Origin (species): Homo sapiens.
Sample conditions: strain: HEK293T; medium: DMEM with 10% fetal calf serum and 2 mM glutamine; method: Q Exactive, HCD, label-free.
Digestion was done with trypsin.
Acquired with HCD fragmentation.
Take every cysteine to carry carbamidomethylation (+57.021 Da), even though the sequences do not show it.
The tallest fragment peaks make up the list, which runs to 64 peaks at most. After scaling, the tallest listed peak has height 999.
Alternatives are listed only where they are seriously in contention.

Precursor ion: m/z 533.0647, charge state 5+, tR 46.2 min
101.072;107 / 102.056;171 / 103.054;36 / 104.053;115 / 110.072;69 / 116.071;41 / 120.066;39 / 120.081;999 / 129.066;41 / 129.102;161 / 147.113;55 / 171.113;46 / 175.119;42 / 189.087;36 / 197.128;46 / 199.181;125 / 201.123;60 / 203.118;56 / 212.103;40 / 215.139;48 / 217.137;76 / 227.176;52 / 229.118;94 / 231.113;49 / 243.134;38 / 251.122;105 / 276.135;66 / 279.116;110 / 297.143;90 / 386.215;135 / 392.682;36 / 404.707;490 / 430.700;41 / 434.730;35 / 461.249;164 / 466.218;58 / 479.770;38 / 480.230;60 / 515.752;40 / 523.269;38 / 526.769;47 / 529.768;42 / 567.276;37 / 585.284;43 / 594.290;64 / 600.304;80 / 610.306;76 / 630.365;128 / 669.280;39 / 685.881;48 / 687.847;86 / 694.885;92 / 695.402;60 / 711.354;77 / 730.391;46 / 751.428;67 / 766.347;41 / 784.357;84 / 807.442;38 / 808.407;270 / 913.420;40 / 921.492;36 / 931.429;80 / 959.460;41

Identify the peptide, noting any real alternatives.
QLKDNTCVVEFQFMLPTSHPNR
Estimated probability: 0.99

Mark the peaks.
175.119 → y1
386.215 → y3
523.269 → y4
610.306 → y5
711.354 → y6
808.407 → y7
404.707 → y7(2+)
921.492 → y8
461.249 → y8(2+)
526.769 → y9(2+)
600.304 → y10(2+)
430.700 → b7(2+)
959.460 → b8
480.230 → b8(2+)
529.768 → b9(2+)
594.290 → b10(2+)
297.143 → y5-NH3(2+)
585.284 → b10-H2O(2+)
101.072 → a1
189.087 → int(TS)
201.123 → int(VE-CO)
212.103 → int(PN)
229.118 → int(VE)
251.122 → int(FM-CO)
276.135 → int(FQ)
279.116 → int(FM)
102.056 → imm. E
104.053 → imm. M
110.072 → imm. H
120.081 → imm. F

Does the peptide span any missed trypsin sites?
Missed cleavage count: 1; located after K3.